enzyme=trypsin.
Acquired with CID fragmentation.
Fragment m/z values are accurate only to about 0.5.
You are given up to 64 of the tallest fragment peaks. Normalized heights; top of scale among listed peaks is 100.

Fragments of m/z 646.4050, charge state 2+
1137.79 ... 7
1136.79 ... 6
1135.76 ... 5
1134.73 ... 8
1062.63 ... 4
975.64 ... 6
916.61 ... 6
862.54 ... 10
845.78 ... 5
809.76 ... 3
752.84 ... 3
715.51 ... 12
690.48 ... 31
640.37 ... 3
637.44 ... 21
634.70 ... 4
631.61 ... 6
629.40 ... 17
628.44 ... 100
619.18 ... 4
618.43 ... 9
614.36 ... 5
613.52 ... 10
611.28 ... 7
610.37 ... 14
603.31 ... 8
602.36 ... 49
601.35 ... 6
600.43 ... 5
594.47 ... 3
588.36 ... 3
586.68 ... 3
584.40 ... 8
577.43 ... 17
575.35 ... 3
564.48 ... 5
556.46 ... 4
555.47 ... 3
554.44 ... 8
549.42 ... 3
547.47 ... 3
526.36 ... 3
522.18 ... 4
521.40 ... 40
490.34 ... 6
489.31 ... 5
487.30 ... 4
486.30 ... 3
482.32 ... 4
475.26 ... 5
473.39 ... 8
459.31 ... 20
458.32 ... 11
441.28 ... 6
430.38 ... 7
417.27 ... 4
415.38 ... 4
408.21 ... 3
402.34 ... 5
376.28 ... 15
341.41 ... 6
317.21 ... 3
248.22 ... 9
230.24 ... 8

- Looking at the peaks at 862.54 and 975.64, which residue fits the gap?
  The spacing of 113.10 matches leucine or isoleucine (L/I), whose residue mass is 113.08.

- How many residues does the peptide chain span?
  Residue count: 7.

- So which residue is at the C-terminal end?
  The residue is lysine (K).

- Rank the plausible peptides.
  * [TMT6plex]-SLFLPEK[TMT6plex] | 95%

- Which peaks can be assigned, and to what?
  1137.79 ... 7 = ?
1136.79 ... 6 = ?
1135.76 ... 5 = ?
1134.73 ... 8 = ?
1062.63 ... 4 = ?
975.64 ... 6 = y6
916.61 ... 6 = b6
862.54 ... 10 = y5
845.78 ... 5 = ?
809.76 ... 3 = ?
752.84 ... 3 = ?
715.51 ... 12 = y4
690.48 ... 31 = b4
640.37 ... 3 = ?
637.44 ... 21 = precursor-H2O 2+
634.70 ... 4 = ?
631.61 ... 6 = ?
629.40 ... 17 = ?
628.44 ... 100 = ?
619.18 ... 4 = ?
618.43 ... 9 = ?
614.36 ... 5 = ?
613.52 ... 10 = ?
611.28 ... 7 = ?
610.37 ... 14 = ?
603.31 ... 8 = y3 13C
602.36 ... 49 = y3
601.35 ... 6 = ?
600.43 ... 5 = ?
594.47 ... 3 = ?
588.36 ... 3 = ?
586.68 ... 3 = ?
584.40 ... 8 = y3-H2O
577.43 ... 17 = b3
575.35 ... 3 = ?
564.48 ... 5 = ?
556.46 ... 4 = ?
555.47 ... 3 = ?
554.44 ... 8 = ?
549.42 ... 3 = a3
547.47 ... 3 = ?
526.36 ... 3 = ?
522.18 ... 4 = ?
521.40 ... 40 = ?
490.34 ... 6 = ?
489.31 ... 5 = ?
487.30 ... 4 = y2-H2O
486.30 ... 3 = ?
482.32 ... 4 = ?
475.26 ... 5 = ?
473.39 ... 8 = ?
459.31 ... 20 = ?
458.32 ... 11 = ?
441.28 ... 6 = ?
430.38 ... 7 = b2
417.27 ... 4 = ?
415.38 ... 4 = ?
408.21 ... 3 = ?
402.34 ... 5 = a2
376.28 ... 15 = y1
341.41 ... 6 = ?
317.21 ... 3 = b1
248.22 ... 9 = ?
230.24 ... 8 = ?

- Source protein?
  Sulfhydryl oxidase 2 (Qsox2, Q3TMX7), residues 290 to 296.

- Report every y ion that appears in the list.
  y1, y3, y4, y5 and y6.

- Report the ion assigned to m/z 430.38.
  m/z 430.38 corresponds to b2, i.e. the first 2 residues (SL), charge 1+.

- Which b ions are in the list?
  b1, b2, b3, b4 and b6.